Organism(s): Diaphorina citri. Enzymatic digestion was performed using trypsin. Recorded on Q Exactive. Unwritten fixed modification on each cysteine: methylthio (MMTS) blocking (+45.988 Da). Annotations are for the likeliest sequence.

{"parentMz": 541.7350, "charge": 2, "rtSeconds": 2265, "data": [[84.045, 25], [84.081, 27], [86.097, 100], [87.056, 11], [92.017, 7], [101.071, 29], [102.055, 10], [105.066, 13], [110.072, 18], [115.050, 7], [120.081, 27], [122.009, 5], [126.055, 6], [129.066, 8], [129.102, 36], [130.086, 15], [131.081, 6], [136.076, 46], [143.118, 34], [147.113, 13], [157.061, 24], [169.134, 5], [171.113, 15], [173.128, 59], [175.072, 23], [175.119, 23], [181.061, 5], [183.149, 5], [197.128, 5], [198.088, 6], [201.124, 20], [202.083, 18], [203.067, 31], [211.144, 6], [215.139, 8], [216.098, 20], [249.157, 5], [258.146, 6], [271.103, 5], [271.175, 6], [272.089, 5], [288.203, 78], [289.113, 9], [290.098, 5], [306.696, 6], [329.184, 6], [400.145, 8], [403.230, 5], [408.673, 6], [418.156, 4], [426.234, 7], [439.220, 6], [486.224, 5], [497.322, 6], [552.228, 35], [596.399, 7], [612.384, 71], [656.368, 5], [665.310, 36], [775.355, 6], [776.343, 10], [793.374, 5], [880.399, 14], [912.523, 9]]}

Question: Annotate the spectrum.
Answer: {"84.045": "imm(Q-NH3)", "86.097": "imm(L/I)", "101.071": "imm(Q)", "175.072": "a2", "175.119": "y1", "203.067": "b2", "271.175": "y2-NH3", "272.089": "b3-H2O", "288.203": "y2", "290.098": "b3", "329.184": "int SQI", "400.145": "b4-H2O", "403.230": "y3", "418.156": "b4", "552.228": "y4", "665.310": "y5", "775.355": "y6-H2O", "776.343": "y6-NH3", "793.374": "y6", "880.399": "y7"}

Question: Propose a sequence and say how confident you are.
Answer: {"SDSQICDLR": "secure"}

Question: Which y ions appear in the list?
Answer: y1, y2, y3, y4, y5, y6 and y7.

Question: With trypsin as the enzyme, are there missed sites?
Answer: None were missed.

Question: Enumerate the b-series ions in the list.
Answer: b2, b3 and b4.